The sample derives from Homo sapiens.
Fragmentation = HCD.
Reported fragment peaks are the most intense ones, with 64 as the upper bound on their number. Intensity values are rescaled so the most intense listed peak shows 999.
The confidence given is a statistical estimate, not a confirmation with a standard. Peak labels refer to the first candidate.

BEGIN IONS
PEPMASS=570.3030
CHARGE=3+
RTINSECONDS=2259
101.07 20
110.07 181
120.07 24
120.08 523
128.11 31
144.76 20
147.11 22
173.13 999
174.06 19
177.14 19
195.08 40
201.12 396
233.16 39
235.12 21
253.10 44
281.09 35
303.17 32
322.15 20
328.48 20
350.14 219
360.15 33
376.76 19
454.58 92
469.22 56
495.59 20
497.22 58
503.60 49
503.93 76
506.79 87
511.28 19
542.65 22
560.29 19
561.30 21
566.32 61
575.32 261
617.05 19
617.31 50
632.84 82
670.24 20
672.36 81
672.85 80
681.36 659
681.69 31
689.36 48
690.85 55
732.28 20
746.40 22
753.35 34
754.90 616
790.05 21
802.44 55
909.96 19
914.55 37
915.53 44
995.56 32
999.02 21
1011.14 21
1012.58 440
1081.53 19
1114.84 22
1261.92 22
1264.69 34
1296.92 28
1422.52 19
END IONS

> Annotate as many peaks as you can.
147.11 [y1 +K], 561.30 [y4 +ERE], 689.36 [y5 +Q], 802.44 [y6 +L], 915.53 [y7 +L], 1012.58 [y8 +P], 506.79 [y8++], 575.32 [y9++ +H], 632.84 [y10++ +D], 681.36 [y11++ +P], 454.58 [y11+++], 754.90 [y12++ +F], 503.60 [y12+++], 201.12 [b2 +SL], 995.56 [y8-NH3], 566.32 [y9-H2O++], 672.36 [y11-H2O++], 672.85 [y11-NH3++], 173.13 [a2], 235.12 [internal HP], 253.10 [internal DH], 350.14 [internal PDH], 360.15 [internal FPD], 497.22 [internal FPDH], 101.07 [imm Q], 110.07 [imm H], 120.08 [imm F]

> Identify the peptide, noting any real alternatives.
SLFPDHPLLQEREK - almost certain